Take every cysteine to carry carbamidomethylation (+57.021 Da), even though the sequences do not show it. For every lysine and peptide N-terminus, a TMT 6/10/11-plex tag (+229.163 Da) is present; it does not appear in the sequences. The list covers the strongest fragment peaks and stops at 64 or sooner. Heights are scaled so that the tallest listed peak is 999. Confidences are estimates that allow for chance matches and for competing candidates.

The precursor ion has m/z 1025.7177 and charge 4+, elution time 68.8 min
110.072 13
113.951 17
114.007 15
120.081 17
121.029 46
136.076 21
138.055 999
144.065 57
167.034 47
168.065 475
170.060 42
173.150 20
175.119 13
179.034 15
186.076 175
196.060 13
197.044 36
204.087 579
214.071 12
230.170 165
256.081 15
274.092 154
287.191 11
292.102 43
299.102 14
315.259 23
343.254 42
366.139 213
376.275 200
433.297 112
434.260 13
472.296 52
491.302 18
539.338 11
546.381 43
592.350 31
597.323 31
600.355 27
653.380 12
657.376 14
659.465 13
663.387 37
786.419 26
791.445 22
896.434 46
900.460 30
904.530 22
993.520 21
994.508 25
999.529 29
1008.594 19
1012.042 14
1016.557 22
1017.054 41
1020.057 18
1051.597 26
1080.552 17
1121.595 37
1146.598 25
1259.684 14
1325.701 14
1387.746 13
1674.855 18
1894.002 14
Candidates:
1) EAGNITTDGYEILGK, glycosylated (about 2061 Da of glycan, composition uncertain), probability 90%
Neutral mass: 4098.842 Da
Peaks accounted for:
110.072 13 none
113.951 17 none
114.007 15 none
120.081 17 none
121.029 46 none
136.076 21 imm(Y)
138.055 999 ox HexNAc fragment
144.065 57 ox HexNAc fragment
167.034 47 none
168.065 475 ox HexNAc-2H2O
170.060 42 none
173.150 20 none
175.119 13 none
179.034 15 none
186.076 175 ox HexNAc-H2O
196.060 13 none
197.044 36 none
204.087 579 ox HexNAc
214.071 12 none
230.170 165 cleaved tag
256.081 15 none
274.092 154 none
287.191 11 none
292.102 43 none
299.102 14 none
315.259 23 none
343.254 42 none
366.139 213 ox HexHexNAc
376.275 200 y1
433.297 112 y2
434.260 13 none
472.296 52 none
491.302 18 none
539.338 11 none
546.381 43 y3
592.350 31 none
597.323 31 none
600.355 27 none
653.380 12 none
657.376 14 none
659.465 13 y4
663.387 37 none
786.419 26 none
791.445 22 none
896.434 46 none
900.460 30 none
904.530 22 none
993.520 21 none
994.508 25 none
999.529 29 none
1008.594 19 y7
1012.042 14 none
1016.557 22 none
1017.054 41 none
1020.057 18 Y0++
1051.597 26 none
1080.552 17 none
1121.595 37 Y1++
1146.598 25 none
1259.684 14 none
1325.701 14 none
1387.746 13 none
1674.855 18 none
1894.002 14 none

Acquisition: The sample is from Homo sapiens. Conditions of this sample: run type: fraction series; material: corneal stroma tissue (surgical lenticule); clinical group: myopia; tmt channels: low myopia (3 pools) and high myopia (3 pools); fraction: fraction 5. The protease here was trypsin. Peptides were fragmented with HCD and the spectra were recorded on Q Exactive.